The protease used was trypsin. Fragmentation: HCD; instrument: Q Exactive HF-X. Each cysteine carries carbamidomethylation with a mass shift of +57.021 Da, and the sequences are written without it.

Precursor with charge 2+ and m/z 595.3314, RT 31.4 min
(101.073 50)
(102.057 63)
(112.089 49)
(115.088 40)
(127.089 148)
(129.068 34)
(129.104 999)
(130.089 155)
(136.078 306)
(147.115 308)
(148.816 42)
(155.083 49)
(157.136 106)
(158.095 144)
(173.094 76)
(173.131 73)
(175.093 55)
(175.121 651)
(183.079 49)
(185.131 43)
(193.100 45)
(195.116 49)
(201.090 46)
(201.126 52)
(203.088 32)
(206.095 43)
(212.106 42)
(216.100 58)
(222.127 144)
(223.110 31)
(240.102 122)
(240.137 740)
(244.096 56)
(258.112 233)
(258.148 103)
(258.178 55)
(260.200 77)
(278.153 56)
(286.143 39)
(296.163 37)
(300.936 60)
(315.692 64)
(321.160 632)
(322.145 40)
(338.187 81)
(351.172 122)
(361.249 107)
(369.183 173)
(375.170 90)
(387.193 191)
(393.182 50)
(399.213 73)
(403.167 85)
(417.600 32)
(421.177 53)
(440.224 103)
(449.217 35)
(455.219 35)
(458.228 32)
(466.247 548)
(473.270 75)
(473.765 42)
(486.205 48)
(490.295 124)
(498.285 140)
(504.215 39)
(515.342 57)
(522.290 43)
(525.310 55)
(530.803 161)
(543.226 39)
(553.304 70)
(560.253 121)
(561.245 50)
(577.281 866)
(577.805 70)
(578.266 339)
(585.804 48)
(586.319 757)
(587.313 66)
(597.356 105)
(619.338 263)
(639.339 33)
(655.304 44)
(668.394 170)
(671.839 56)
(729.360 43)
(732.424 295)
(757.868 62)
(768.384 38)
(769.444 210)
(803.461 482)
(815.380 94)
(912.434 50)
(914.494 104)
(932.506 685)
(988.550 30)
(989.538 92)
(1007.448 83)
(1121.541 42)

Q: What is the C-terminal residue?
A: Lysine, i.e. K.

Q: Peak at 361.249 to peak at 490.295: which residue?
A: Gap: 129.046 | Match: glutamate (E) | Residue mass: 129.043

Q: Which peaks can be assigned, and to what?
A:
147.115	y1 +K
260.200	y2 +I
361.249	y3 +T
490.295	y4 +E
619.338	y5 +E
732.424	y6 +L
803.461	y7 +A
932.506	y8 +E
530.803	y9++ +K
258.148	b2 +EK
387.193	b3 +E
458.228	b4 +A
129.104	y1-H2O
130.089	y1-NH3
473.270	y4-NH3
914.494	y8-H2O
522.290	y9-NH3++
240.137	b2-H2O
369.183	b3-H2O
440.224	b4-H2O
553.304	b5-H2O
912.434	b8-H2O
102.057	a1
586.319	p-H2O++

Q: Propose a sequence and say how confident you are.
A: EKEALEETIK
Probability correct: 90%

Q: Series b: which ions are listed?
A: b2, b3 and b4.